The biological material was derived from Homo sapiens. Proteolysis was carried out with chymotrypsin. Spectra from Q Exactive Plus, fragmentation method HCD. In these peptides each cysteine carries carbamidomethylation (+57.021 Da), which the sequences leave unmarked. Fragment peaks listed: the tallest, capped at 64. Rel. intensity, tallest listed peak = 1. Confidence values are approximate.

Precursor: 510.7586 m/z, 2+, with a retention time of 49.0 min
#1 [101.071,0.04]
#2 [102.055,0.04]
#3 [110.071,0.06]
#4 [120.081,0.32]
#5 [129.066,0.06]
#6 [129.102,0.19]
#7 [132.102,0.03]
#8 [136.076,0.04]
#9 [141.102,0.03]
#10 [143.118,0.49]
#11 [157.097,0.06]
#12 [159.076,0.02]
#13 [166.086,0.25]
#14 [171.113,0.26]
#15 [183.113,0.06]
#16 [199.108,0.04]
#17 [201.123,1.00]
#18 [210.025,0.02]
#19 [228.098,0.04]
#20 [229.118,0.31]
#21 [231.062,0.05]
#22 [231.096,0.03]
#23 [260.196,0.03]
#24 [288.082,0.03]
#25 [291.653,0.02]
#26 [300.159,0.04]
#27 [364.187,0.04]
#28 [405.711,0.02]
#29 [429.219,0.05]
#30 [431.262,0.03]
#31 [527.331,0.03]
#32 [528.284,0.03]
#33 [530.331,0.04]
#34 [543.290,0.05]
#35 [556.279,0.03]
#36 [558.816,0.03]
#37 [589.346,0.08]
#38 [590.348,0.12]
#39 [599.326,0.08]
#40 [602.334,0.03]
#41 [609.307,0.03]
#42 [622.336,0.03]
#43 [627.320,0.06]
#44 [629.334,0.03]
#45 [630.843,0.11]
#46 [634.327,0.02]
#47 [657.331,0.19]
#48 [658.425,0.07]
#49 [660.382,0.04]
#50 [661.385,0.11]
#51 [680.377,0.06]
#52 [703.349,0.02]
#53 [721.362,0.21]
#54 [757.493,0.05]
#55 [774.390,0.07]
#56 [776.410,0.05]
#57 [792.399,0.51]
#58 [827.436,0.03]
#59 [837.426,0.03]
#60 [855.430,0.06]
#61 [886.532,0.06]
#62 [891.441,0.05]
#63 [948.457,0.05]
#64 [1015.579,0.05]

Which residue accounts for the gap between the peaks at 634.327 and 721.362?
The observed gap, 87.035, agrees with the residue mass of serine (S), 87.032.

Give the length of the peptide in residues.
A total of 9 residues.

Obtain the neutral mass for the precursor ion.
First m/z − 1.00728, then × 2: 1019.503 Da.

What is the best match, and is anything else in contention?
#1 DLASRNPTF, firm, 99%

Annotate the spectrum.
201.123 → a2
792.399 → y7
120.081 → immonium F
229.118 → b2
171.113 → internal PT-CO
166.086 → y1
721.362 → y6
657.331 → b6
774.390 → y7-H2O
855.430 → b8
543.290 → b5
429.219 → internal ASRN
364.187 → y3
300.159 → b3
199.108 → internal PT
837.426 → b8-H2O
629.334 → a6
827.436 → a8
159.076 → internal AS
703.349 → y6-H2O
634.327 → y5

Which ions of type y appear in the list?
y1, y3, y5, y6 and y7.

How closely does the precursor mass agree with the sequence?
Referenced to the computed m/z of 510.7591, the error is -0.9 ppm.